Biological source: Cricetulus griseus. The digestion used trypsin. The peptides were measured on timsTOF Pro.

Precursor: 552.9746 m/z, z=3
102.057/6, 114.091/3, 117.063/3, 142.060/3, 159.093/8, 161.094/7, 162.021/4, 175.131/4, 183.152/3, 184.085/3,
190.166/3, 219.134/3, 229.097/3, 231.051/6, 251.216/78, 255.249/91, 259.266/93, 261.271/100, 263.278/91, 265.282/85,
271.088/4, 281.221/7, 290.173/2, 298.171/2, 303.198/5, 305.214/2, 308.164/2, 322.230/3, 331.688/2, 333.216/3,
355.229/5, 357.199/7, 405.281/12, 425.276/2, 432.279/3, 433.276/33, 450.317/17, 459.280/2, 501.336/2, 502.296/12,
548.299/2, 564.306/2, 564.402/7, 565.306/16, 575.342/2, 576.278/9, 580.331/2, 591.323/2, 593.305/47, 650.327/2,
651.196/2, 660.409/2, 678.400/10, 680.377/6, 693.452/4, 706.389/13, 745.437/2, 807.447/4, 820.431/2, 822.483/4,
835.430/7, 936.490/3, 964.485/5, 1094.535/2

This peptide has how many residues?
The peptide has 8 residues.

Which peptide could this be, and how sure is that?
[TMTpro]-QC[Carbamidomethyl]LEEELK[TMTpro]
P(correct): 99%

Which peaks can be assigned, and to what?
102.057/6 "unassigned", 114.091/3 "unassigned", 117.063/3 "unassigned", 142.060/3 "unassigned", 159.093/8 "unassigned", 161.094/7 "unassigned", 162.021/4 "unassigned", 175.131/4 "unassigned", 183.152/3 "unassigned", 184.085/3 "unassigned",
190.166/3 "unassigned", 219.134/3 "unassigned", 229.097/3 "unassigned", 231.051/6 "unassigned", 251.216/78 "unassigned", 255.249/91 "unassigned", 259.266/93 "unassigned", 261.271/100 "unassigned", 263.278/91 "unassigned", 265.282/85 "unassigned",
271.088/4 "unassigned", 281.221/7 "unassigned", 290.173/2 "unassigned", 298.171/2 "unassigned", 303.198/5 "unassigned", 305.214/2 "intact tag", 308.164/2 "unassigned", 322.230/3 "unassigned", 331.688/2 "unassigned", 333.216/3 "unassigned",
355.229/5 "unassigned", 357.199/7 "unassigned", 405.281/12 "a1+", 425.276/2 "unassigned", 432.279/3 "unassigned", 433.276/33 "b1+", 450.317/17 "unassigned", 459.280/2 "unassigned", 501.336/2 "unassigned", 502.296/12 "unassigned",
548.299/2 "unassigned", 564.306/2 "unassigned", 564.402/7 "y2+", 565.306/16 "a2+", 575.342/2 "unassigned", 576.278/9 "b2-NH3+", 580.331/2 "unassigned", 591.323/2 "unassigned", 593.305/47 "b2+", 650.327/2 "unassigned",
651.196/2 "unassigned", 660.409/2 "unassigned", 678.400/10 "a3+", 680.377/6 "unassigned", 693.452/4 "y3+", 706.389/13 "b3+", 745.437/2 "unassigned", 807.447/4 "unassigned", 820.431/2 "unassigned", 822.483/4 "y4+",
835.430/7 "b4+", 936.490/3 "unassigned", 964.485/5 "b5+", 1094.535/2 "unassigned"